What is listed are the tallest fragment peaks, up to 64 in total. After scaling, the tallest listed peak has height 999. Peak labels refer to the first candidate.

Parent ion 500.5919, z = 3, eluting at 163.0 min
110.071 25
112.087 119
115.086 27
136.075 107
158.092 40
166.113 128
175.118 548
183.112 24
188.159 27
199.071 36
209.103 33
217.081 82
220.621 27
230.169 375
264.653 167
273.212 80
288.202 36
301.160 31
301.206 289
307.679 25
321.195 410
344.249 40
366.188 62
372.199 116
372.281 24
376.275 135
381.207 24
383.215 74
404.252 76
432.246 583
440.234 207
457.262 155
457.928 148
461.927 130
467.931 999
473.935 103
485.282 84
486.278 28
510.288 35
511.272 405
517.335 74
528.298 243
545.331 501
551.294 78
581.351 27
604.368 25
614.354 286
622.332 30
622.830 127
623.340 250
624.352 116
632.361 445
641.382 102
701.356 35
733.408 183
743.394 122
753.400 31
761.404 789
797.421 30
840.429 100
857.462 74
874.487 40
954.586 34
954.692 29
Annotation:
m/z 175.118: y1
m/z 166.113: y2(2+)
m/z 301.206: b1
m/z 432.246: b2
m/z 545.331: b3
m/z 632.361: b4
m/z 761.404: b5
m/z 874.487: b6
m/z 158.092: y1-17
m/z 457.262: y4-98
m/z 528.298: y5-98
m/z 264.653: y5-98(2+)
m/z 641.382: y6-98
m/z 321.195: y6-98(2+)
m/z 857.462: y8-98
m/z 551.294: y10-98(2+)
m/z 614.354: b4-18
m/z 743.394: b5-18
m/z 273.212: a1
m/z 404.252: a2
m/z 517.335: a3
m/z 604.368: a4
m/z 733.408: a5
m/z 467.931: prec-98(3+)
m/z 199.071: internal SE-18
m/z 217.081: internal SE
m/z 112.087: imm(R-17)
m/z 230.169: cleaved tag
Interpretation: (+229.16)-AMLSELAGS(+79.97)RR [99%]
Modified residues: a TMT 6/10/11-plex tag on the N-terminus and phosphorylation on S9
Molecular formula: C56[13C]4H108N18[15N]O21PS
Calculated mass: 1498.7530 Da
Matched intensity: 72%
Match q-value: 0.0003
Neutral mass: 1498.754 Da

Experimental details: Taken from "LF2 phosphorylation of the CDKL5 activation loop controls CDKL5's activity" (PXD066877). Material from Chlamydomonas reinhardtii was analysed. Conditions of this sample: method: TMT 6-plex, Q Exactive Plus. The sample was digested using trypsin. MS2 fragmentation method: HCD.